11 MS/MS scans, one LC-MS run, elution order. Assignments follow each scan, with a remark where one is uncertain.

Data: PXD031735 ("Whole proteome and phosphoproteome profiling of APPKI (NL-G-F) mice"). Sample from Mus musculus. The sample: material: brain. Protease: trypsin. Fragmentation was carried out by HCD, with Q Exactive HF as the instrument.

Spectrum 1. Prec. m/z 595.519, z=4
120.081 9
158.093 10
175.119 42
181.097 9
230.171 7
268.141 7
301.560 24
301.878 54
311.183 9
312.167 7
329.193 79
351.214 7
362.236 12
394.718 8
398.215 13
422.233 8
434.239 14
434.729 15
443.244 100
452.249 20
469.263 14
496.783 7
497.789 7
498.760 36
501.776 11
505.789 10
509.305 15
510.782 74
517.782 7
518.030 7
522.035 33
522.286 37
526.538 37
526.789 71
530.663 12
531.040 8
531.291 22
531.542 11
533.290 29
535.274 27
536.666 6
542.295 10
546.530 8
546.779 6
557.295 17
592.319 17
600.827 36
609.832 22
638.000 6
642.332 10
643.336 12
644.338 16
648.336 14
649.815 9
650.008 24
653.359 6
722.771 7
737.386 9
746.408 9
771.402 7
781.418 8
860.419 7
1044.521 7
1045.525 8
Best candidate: [+304.2071]-GFSGQRT[+79.9663]PT[+79.9663]PPRHS[+79.9663]PGR, confident
Calculated mass: 2378.0408 Da | Matched intensity: 38% | Organism: Mus musculus | Neutral mass: 2378.047 Da
Assignments: 120.081 is imm. F | 158.093 is y1-NH3 | 175.119 is y1 | 268.141 is y5-H3PO4 2+ | 311.183 is y3-H2O | 312.167 is y3-NH3 | 329.193 is y3 | 351.214 is internal PPR | 362.236 is b1 | 394.718 is y7-H3PO4 2+ | 398.215 is y4-H3PO4 | 443.244 is y8-H3PO4 2+ | 469.263 is b6 2+ | 509.305 is b2 | 510.782 is b7-H3PO4 2+ | 535.274 is y5-H3PO4 | 649.815 is b9-H3PO4 2+ | 653.359 is b4 | 781.418 is b5

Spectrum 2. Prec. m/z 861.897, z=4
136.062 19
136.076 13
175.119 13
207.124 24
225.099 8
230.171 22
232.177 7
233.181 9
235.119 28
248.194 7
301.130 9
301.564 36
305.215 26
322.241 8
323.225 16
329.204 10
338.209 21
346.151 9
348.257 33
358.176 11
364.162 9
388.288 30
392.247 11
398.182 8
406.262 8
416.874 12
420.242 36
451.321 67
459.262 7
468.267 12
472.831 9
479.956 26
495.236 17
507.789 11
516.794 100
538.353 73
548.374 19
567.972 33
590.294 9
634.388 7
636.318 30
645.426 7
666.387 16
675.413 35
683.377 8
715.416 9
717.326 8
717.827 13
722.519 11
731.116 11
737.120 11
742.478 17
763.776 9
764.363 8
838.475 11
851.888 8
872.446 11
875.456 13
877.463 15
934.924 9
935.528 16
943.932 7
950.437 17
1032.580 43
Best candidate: [+304.2071]-DTDSTGS[+79.9663]PDRDGM[+15.9949]QPSPHEPPYHSK[+304.2071] with an M+2 precursor, possible / [+304.2071]-DTDS[+79.9663]TGSPDRDGM[+15.9949]QPSPHEPPYHSK[+304.2071] with an M+2 precursor, unlikely / [+304.2071]-DTDST[+79.9663]GSPDRDGM[+15.9949]QPSPHEPPYHSK[+304.2071] with an M+2 precursor, unlikely
These differ only in where the modification sits.
Organism: Mus musculus | Neutral mass: 3443.559 Da (M+2 peak)
Assignments for the first candidate: 136.076 is imm. Y | 207.124 is internal PH-CO | 225.099 is internal HS | 235.119 is internal PH | 301.130 is internal YH | 305.215 is tag ion | 329.204 is y3-H2O 2+ | 338.209 is y3 2+ | 346.151 is internal PHE-H2O | 358.176 is internal PPY | 364.162 is internal PHE | 392.247 is a1 | 398.182 is internal PYH | 420.242 is b1 | 451.321 is y1 | 459.262 is y5-H2O 2+ | 468.267 is y5 2+ | 495.236 is internal PPYH | 507.789 is y6-H2O 2+ | 516.794 is y6 2+ | 538.353 is y2 | 636.318 is b3 | 675.413 is y3 | 717.326 is b11-H3PO4 2+ | 717.827 is b11-H3PO4 2+ iso1 | 838.475 is y4 | 935.528 is y5 | 950.437 is b7-H3PO4 | 1032.580 is y6

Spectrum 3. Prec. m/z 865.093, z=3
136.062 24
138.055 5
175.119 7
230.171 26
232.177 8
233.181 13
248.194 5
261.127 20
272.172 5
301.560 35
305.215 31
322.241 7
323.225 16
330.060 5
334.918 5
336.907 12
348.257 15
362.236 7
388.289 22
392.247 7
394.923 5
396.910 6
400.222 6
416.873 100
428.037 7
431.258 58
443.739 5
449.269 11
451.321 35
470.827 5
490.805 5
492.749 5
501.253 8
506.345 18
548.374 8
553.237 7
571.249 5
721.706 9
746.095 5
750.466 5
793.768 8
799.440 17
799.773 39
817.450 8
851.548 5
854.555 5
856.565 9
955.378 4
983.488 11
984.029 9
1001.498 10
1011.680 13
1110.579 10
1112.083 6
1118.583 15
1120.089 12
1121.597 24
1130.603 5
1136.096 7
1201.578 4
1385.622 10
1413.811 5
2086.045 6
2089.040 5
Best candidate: [+304.2071]-GS[+79.9663]PRDSDAES[+79.9663]DAGK[+304.2071]K[+304.2071] with an M+1 precursor, likely / [+304.2071]-GSPRDS[+79.9663]DAES[+79.9663]DAGK[+304.2071]K[+304.2071] with an M+1 precursor, unlikely
These differ only in where the modification sits.
Organism: Mus musculus | Neutral mass: 2592.257 Da (M+1 peak)
Assignments for the first candidate: 305.215 is tag ion | 362.236 is b1 | 400.222 is b5-H3PO4 2+ | 431.258 is b2-H3PO4 | 443.739 is b6-H3PO4 2+ | 451.321 is y1 | 470.827 is y3 2+ | 501.253 is b7-H3PO4 2+ | 506.345 is y4 2+ | 571.249 is internal PRDSD | 799.440 is b5-H3PO4 | 1001.498 is b7-H3PO4 | 1011.680 is y4 | 1201.578 is b9-H3PO4

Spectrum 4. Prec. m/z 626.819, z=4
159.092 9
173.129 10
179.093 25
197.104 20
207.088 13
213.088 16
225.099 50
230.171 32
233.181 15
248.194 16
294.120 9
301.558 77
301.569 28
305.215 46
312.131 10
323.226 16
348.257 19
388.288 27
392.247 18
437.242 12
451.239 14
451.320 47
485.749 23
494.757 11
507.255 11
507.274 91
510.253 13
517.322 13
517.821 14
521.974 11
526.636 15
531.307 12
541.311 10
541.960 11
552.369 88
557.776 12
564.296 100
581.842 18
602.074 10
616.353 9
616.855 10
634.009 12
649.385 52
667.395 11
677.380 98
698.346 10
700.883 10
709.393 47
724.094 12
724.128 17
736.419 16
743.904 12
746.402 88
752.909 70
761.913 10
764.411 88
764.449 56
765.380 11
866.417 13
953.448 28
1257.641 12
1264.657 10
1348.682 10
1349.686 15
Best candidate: [+304.2071]-SN[+0.9840]GLS[+79.9663]HSWSERIPDTK[+304.2071] with an M+1 precursor, likely
Neutral mass: 2503.247 Da (M+1 peak)
Assignments: 159.092 is imm. W | 197.104 is internal HS-CO | 207.088 is internal HS-H2O | 213.088 is internal PD | 225.099 is internal HS | 305.215 is tag ion | 392.247 is b1 | 451.320 is y1 | 485.749 is b7-H3PO4 2+ | 507.274 is b2 | 517.322 is y6 2+ | 517.821 is y6 2+ iso1 | 552.369 is y2 | 564.296 is b3 | 581.842 is y7 2+ | 602.074 is precursor-H3PO4 4+ | 616.353 is y8-H2O 2+ | 616.855 is y8-H2O 2+ iso1 | 649.385 is y3-H2O | 667.395 is y3 | 677.380 is b4 | 709.393 is y9-H2O 2+ | 746.402 is b5-H3PO4 | 752.909 is y10-H2O 2+ | 761.913 is y10 2+ | 764.449 is y4

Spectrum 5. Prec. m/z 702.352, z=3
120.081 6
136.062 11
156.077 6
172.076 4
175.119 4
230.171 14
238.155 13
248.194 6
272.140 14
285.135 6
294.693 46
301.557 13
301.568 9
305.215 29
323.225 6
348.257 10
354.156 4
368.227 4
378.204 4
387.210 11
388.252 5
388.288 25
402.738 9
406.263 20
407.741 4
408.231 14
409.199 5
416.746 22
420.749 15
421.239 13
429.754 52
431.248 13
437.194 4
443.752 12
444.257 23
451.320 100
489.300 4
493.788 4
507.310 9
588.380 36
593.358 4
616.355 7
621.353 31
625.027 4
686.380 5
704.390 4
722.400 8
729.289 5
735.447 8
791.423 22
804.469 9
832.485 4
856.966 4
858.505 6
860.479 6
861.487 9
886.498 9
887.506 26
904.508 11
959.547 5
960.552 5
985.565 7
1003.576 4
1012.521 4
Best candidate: [+304.2071]-TTNTS[+79.9663]LVTS[+79.9663]FHK[+304.2071] with an M+1 precursor, possible / [+304.2071]-TTNTSLVT[+79.9663]S[+79.9663]FHK[+304.2071] with an M+1 precursor, unlikely
These differ only in where the modification sits.
Neutral mass: 2104.034 Da (M+1 peak)
Assignments for the first candidate: 120.081 is imm. F | 285.135 is internal FH | 294.693 is y2 2+ | 305.215 is tag ion | 368.227 is y3 2+ | 402.738 is y4-H3PO4 2+ | 406.263 is b1 | 451.320 is y1 | 489.300 is b2-H2O | 507.310 is b2 | 588.380 is y2 | 593.358 is a3 | 621.353 is b3 | 704.390 is b4-H2O | 722.400 is b4 | 735.447 is y3 | 791.423 is b5-H3PO4 | 804.469 is y4-H3PO4 | 904.508 is b6-H3PO4 | 1003.576 is b7-H3PO4

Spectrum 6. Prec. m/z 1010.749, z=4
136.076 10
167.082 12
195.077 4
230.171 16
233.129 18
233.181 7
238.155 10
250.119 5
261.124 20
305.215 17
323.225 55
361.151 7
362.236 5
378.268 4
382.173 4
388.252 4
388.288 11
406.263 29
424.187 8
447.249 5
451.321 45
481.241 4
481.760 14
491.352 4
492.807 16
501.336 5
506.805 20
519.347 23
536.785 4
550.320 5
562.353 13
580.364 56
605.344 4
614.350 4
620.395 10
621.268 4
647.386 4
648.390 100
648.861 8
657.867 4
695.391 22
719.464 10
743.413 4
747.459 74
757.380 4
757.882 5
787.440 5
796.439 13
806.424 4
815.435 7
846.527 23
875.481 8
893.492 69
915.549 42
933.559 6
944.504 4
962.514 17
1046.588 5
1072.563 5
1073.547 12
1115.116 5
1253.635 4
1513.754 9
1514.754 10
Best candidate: [+304.2071]-TLEELDWC[+58.0055]LEQLETMQTYRSVSEM[+15.9949]ASHK[+304.2071], possible
Neutral mass: 4038.967 Da
Assignments: 136.076 is imm. Y | 305.215 is tag ion | 378.268 is a1 | 406.263 is b1 | 447.249 is y5 2+ | 451.321 is y1 | 491.352 is a2 | 501.336 is b2-H2O | 519.347 is b2 | 620.395 is a3 | 648.390 is b3 | 875.481 is y5-H2O | 893.492 is y5

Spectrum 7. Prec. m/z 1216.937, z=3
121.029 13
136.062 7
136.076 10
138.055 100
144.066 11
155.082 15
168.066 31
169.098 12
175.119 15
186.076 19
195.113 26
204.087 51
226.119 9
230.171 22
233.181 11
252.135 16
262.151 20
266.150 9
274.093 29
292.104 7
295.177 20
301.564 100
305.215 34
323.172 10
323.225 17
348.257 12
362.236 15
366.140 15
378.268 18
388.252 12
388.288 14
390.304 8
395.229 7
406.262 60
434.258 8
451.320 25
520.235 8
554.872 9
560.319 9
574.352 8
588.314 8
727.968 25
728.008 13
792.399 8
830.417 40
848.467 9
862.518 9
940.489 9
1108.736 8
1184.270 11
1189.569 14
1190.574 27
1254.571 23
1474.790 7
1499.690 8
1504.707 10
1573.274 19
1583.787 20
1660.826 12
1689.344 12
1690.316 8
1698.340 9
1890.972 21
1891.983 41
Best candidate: [+304.2071]-TPASSSETARPSNS[+79.9663]PPLPPSLPLTGTAEEESR with an M+1 precursor, unlikely / [+304.2071]-TPASSS[+79.9663]ETARPSNSPPLPPSLPLTGTAEEESR with an M+1 precursor, unlikely / [+304.2071]-TPASS[+79.9663]SETARPSNSPPLPPSLPLTGTAEEESR with an M+1 precursor, unlikely / [+304.2071]-TPAS[+79.9663]SSETARPSNSPPLPPSLPLTGTAEEESR with an M+1 precursor, unlikely
These differ only in where the modification sits.
Neutral mass: 3647.789 Da (M+1 peak)
Assignments for the first candidate: 175.119 is y1 | 262.151 is y2 | 305.215 is tag ion | 378.268 is a1 | 406.262 is b1 | 520.235 is y4 | 574.352 is b3 | 792.399 is y15 2+ | 830.417 is b14-H3PO4 2+ | 1189.569 is y11 | 1190.574 is y11 iso1 | 1583.787 is y15 | 1890.972 is y18 | 1891.983 is y18 iso1

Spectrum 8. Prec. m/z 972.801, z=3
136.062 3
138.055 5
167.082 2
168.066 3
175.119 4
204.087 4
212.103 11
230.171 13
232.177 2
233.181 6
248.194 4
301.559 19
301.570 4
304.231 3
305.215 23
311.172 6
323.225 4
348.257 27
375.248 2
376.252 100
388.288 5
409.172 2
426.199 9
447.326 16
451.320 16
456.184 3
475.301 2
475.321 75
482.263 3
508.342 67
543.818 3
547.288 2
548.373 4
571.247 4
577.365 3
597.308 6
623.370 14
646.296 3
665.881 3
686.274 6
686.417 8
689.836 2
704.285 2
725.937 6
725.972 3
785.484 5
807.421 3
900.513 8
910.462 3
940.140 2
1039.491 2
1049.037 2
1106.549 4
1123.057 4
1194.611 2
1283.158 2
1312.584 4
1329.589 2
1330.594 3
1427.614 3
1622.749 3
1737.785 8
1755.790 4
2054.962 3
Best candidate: [+304.2071]-AVPNVDAGS[+79.9663]IISDTERS[+79.9663]DDGK[+304.2071] with an M+2 precursor, possible / [+304.2071]-AVPNVDAGSIIS[+79.9663]DTERS[+79.9663]DDGK[+304.2071] with an M+2 precursor, possible
These differ only in where the modification sits.
Organism: Mus musculus | Neutral mass: 2915.381 Da (M+2 peak)
Assignments for the first candidate: 212.103 is internal PN | 305.215 is tag ion | 311.172 is internal VPN | 348.257 is a1 | 376.252 is b1 | 426.199 is internal PNVD | 447.326 is a2 | 451.320 is y1 | 475.321 is b2 | 482.263 is y6-H3PO4 2+ | 508.342 is y2 | 597.308 is y8-H3PO4 2+ | 623.370 is y3 | 646.296 is y8 2+ | 686.417 is b4 | 785.484 is b5 | 807.421 is y5-H3PO4 | 900.513 is b6

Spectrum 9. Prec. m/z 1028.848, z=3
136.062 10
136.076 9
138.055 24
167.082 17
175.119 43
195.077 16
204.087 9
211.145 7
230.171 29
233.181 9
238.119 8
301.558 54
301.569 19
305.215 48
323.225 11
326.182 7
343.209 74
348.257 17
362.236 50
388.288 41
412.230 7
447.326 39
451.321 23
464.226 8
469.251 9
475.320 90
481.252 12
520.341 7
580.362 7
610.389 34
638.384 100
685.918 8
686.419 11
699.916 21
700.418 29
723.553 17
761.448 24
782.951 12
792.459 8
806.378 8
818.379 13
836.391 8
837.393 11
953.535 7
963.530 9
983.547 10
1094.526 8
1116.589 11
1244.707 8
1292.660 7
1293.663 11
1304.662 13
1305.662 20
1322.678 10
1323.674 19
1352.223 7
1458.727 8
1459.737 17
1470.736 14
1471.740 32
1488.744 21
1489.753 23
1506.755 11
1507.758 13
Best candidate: [+304.2071]-GLYPGSSK[+304.2071]PS[+79.9663]PIYISSYSS[+79.9663]PAR with an M+2 precursor, possible / [+304.2071]-GLYPGS[+79.9663]SK[+304.2071]PSPIYISSYSS[+79.9663]PAR with an M+2 precursor, unlikely / [+304.2071]-GLYPGSSK[+304.2071]PS[+79.9663]PIYIS[+79.9663]SYSSPAR with an M+2 precursor, unlikely / [+304.2071]-GLYPGSS[+79.9663]K[+304.2071]PSPIYISSYSS[+79.9663]PAR with an M+2 precursor, unlikely
These differ only in where the modification sits.
Neutral mass: 3083.522 Da (M+2 peak)
Assignments for the first candidate: 136.076 is imm. Y | 175.119 is y1 | 305.215 is tag ion | 326.182 is y3-NH3 | 343.209 is y3 | 362.236 is b1 | 412.230 is y4-H3PO4 | 447.326 is a2 | 475.320 is b2 | 610.389 is a3 | 638.384 is b3 | 699.916 is b8 2+ | 700.418 is b8 2+ iso1 | 761.448 is internal PGSSK[+304.2071] | 782.951 is b10-H3PO4 2+ | 792.459 is b5 | 836.391 is y8-H3PO4 | 837.393 is y8-H3PO4 iso1 | 1322.678 is y12-H3PO4 | 1323.674 is y12-H3PO4 iso1

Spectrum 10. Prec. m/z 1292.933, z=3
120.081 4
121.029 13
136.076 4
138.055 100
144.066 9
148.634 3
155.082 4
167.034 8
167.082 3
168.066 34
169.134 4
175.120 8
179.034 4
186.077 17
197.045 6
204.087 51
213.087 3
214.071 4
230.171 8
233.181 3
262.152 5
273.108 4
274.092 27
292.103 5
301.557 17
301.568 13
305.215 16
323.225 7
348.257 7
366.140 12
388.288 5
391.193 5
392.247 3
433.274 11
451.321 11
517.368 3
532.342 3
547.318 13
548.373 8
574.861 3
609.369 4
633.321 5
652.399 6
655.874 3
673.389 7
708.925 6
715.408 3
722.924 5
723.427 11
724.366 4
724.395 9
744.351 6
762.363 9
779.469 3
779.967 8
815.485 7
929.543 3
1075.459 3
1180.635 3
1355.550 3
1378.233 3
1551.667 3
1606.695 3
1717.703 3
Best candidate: [+304.2071]-QNPAK[+304.2071]S[+79.9663]EVIAVEESGPVYDS[+79.9663]EDELEESR with an M+2 precursor, likely / [+304.2071]-QNPAK[+304.2071]S[+79.9663]EVIAVEES[+79.9663]GPVYDSEDELEESR with an M+2 precursor, unlikely
These differ only in where the modification sits.
Organism: Mus musculus | Neutral mass: 3875.777 Da (M+2 peak)
Assignments for the first candidate: 136.076 is imm. Y | 175.120 is y1 | 262.152 is y2 | 305.215 is tag ion | 391.193 is y3 | 433.274 is b1 | 547.318 is b2 | 633.321 is y5 | 673.389 is b7-H3PO4 2+ | 715.408 is b4 | 722.924 is b8-H3PO4 2+ | 723.427 is b8-H3PO4 2+ iso1 | 744.351 is y6-H2O | 762.363 is y6 | 779.469 is b9-H3PO4 2+ | 779.967 is b9-H3PO4 2+ iso1 | 1075.459 is y9-H3PO4 | 1355.550 is y23-H2O 2+ | 1606.695 is y14-H3PO4

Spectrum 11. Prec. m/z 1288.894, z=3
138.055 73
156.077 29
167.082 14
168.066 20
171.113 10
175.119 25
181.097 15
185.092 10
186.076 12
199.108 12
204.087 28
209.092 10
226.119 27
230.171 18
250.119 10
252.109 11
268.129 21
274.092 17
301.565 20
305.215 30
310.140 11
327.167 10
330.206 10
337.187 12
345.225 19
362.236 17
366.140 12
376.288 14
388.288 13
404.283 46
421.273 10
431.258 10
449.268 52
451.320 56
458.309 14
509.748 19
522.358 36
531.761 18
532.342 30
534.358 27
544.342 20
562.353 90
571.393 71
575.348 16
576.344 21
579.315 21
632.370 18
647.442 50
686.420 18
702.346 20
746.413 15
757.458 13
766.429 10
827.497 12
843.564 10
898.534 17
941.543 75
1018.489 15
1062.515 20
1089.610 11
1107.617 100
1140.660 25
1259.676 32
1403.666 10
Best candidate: [+304.2071]-RDT[+79.9663]SSNDINGGVEPT[+79.9663]PS[+79.9663]TVSTPS[+79.9663]PSADLLGLR, possible / [+304.2071]-RDT[+79.9663]SSNDINGGVEPT[+79.9663]PST[+79.9663]VSTPS[+79.9663]PSADLLGLR, unlikely / [+304.2071]-RDT[+79.9663]SSNDINGGVEPTPS[+79.9663]T[+79.9663]VSTPS[+79.9663]PSADLLGLR, unlikely
These differ only in where the modification sits.
Organism: Mus musculus | Neutral mass: 3863.660 Da
Assignments for the first candidate: 175.119 is y1 | 305.215 is tag ion | 345.225 is y3 | 458.309 is y4 | 531.761 is b7-H3PO4 2+ | 571.393 is y5 | 576.344 is b2 | 686.420 is y6 | 702.346 is b11-H3PO4 2+ | 746.413 is b4-H3PO4 | 757.458 is y7 | 941.543 is y9 | 1062.515 is b7-H3PO4 | 1107.617 is y11-H3PO4